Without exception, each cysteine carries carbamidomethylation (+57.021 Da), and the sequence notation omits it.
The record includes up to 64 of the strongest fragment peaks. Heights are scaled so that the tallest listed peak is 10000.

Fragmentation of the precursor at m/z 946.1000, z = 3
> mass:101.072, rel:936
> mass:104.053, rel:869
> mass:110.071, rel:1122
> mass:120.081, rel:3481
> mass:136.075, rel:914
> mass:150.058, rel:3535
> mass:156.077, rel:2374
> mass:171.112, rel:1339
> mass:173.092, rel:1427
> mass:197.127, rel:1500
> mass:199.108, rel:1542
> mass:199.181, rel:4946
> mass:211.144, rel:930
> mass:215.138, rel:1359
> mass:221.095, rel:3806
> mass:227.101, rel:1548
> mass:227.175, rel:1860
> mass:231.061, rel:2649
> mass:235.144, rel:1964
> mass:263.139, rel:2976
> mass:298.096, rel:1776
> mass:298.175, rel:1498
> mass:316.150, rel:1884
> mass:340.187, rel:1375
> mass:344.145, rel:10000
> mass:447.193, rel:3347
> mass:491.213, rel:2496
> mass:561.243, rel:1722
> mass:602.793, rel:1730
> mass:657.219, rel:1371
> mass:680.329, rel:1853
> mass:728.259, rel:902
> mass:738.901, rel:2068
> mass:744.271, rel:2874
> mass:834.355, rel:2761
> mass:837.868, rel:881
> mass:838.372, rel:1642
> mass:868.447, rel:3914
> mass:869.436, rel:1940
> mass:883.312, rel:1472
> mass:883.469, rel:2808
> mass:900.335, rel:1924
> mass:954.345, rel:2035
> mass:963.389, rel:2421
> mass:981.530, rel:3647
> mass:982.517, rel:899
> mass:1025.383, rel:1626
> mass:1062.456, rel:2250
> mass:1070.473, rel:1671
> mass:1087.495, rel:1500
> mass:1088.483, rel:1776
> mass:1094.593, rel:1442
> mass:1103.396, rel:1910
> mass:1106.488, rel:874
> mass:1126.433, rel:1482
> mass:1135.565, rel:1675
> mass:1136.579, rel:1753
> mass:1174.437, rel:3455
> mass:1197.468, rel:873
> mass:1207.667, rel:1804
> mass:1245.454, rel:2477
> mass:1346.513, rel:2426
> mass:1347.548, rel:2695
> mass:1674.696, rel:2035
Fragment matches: 150.058 = y1 +M, 221.095 = y2 +A, 447.193 = y4 +PE, 744.271 = y6 +HC, 1103.396 = y9 +CAQ, 1174.437 = y10 +A, 1346.513 = y12 +TA, 231.061 = b2 +DD, 344.145 = b3 +L, 491.213 = b4 +F, 1087.495 = b10-H2O, 1088.483 = b10-NH3, 316.150 = a3, 101.072 = immonium Q, 104.053 = immonium M, 110.071 = immonium H, 120.081 = immonium F
Proposed peptides:
1. DDLFNTNATIVATLTAACAQHCPEAM via the M+1 peak [more likely than not]
2. DDLFNTN(deam)ATIVATLTAACAQHCPEAM [less likely]
Precursor neutral mass: 2835.278 Da (M+1 peak)

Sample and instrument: Biological source: Homo sapiens. The sample: material: formalin-fixed paraffin-embedded tumor tissue; clinical group: diffuse large B-cell lymphoma; mixed: patient tumor and super-SILAC cell line standard; extract: tryptic peptides, strong anion exchange fractionation. Ion dissociation was performed by HCD.